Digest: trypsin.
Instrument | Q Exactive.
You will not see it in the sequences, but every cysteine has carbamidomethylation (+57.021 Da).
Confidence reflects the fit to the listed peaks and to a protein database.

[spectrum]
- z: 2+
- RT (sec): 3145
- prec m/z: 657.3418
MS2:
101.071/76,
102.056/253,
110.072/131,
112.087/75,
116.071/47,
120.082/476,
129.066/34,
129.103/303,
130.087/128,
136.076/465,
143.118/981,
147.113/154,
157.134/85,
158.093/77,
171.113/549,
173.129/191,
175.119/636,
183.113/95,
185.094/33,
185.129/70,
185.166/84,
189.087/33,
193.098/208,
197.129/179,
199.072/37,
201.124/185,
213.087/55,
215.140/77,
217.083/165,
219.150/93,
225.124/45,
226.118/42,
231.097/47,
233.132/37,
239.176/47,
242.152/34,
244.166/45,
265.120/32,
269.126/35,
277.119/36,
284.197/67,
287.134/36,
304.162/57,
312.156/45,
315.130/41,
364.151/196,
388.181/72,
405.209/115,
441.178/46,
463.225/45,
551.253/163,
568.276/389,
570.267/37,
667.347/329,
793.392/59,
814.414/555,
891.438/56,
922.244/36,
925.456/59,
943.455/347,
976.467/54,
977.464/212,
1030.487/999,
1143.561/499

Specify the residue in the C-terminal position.
Arginine [R].

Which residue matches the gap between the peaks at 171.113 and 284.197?
A residue mass of 113.084, that of leucine or isoleucine (L/I), matches the observed gap of 113.084.

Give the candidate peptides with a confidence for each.
AVLSEFVYTER, probability 0.99

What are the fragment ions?
102.056 immonium E, 112.087 immonium R-17, 120.082 immonium F, 136.076 immonium Y, 143.118 a2, 158.093 y1-17, 171.113 b2, 173.129 internal LS-28, 175.119 y1, 183.113 internal LS-18, 189.087 internal SE-28, 199.072 internal SE-18, 201.124 internal LS, 213.087 internal TE-18, 217.083 internal SE, 231.097 internal TE, 265.120 internal YT, 277.119 internal EF, 284.197 b3, 287.134 y2-17, 304.162 y2, 364.151 internal SEF, 388.181 y3-17, 405.209 y3, 463.225 y7-18^2+, 551.253 y4-17, 568.276 y4, 667.347 y5, 814.414 y6, 925.456 y7-18, 943.455 y7, 1030.487 y8, 1143.561 y9

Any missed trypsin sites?
None.

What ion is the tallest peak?
The ion at m/z 1030.487 is y8, corresponding to the last 8 residues (SEFVYTER), charge 1+.

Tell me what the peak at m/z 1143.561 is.
m/z 1143.561 represents y9, namely the last 9 residues (LSEFVYTER), charge 1+.